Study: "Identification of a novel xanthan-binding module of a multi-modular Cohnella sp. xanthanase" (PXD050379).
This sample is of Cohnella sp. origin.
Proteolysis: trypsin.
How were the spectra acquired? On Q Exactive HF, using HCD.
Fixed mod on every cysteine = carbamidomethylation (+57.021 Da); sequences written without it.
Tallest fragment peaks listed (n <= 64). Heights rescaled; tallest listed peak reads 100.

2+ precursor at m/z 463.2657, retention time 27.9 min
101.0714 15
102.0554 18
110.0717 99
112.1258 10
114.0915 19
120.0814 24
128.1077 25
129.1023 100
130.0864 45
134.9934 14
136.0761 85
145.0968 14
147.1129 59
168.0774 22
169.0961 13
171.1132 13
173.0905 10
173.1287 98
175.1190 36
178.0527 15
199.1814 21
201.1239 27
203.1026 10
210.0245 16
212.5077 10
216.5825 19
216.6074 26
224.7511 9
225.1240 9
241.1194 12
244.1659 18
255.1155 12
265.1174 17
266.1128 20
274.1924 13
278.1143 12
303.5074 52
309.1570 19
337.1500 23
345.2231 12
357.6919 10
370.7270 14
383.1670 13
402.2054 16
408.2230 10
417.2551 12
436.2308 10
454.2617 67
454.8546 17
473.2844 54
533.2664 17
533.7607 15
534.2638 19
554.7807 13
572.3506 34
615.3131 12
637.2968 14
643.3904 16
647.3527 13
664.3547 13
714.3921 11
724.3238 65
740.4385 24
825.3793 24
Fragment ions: y1 +R at 175.1190 | y2 +V at 274.1924 | y3 +A at 345.2231 | y4 +Q at 473.2844 | y5 +V at 572.3506 | y6 +A at 643.3904 | y7 +P at 740.4385 | y7++ at 370.7270 | b2-H2O at 168.0774 | b3-NH3 at 266.1128 | b4-NH3 at 337.1500 | a1 at 101.0714 | parent-H2O++ at 454.2617
Interpretation: QGPAVQAVR
Conf.: high
Molecular formula: C39H68N14O12 | Precursor mass error: +3.0 ppm | Backbone bonds with an ion: 7 of 8 | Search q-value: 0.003 | From protein: O-methyltransferase (KB449_17470, A0ABT6TJM7) | Protein positions: 181-189 | Measured neutral mass: 924.517 Da | Residues the ladder does not order: Q1-G2